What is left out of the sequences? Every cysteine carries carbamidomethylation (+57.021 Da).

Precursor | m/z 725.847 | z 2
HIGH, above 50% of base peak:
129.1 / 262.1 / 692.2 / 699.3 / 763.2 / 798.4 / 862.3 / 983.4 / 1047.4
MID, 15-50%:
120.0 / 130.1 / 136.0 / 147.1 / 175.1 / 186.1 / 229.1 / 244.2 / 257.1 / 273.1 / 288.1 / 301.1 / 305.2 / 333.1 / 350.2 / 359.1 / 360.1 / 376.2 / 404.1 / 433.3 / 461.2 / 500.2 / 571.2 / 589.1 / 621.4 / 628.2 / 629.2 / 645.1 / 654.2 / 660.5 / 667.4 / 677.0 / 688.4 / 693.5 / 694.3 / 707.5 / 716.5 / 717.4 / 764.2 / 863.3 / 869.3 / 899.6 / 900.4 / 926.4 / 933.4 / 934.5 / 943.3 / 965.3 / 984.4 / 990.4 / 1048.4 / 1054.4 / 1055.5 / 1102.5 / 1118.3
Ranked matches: {"FGGAAGGAVAGAGM[Oxidation]GQR": 0.99}
Molecular formula: C59H95N21O20S | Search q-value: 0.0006 | Residues the ladder does not order: F1-G3, G11-Q16
What each peak is:
- y8, 763.2
- y7, 692.2
- y9, 862.3
- y12, 1047.4
- b3, 262.1
- y12 isotope, 1048.4
- y11, 990.4
- y1, 175.1
- y8 isotope, 764.2
- prec-H2O++, 716.5
- y13, 1118.3
- b6, 461.2
- b4, 333.1
- b13-H2O, 926.4
- b8-H2O, 571.2
- b12-H2O, 869.3
- b8, 589.1
- b7-H2O, 500.2
- b9, 688.4
- y9 isotope, 863.3
- y10, 933.4
- b5, 404.1

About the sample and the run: Organisms in this study: Drosophila melanogaster and Homo sapiens. Experimental condition: strain: S2. Proteolytic enzyme: trypsin. The instrument used was Orbitrap Fusion. Expect fragment mass errors of up to 0.5 m/z.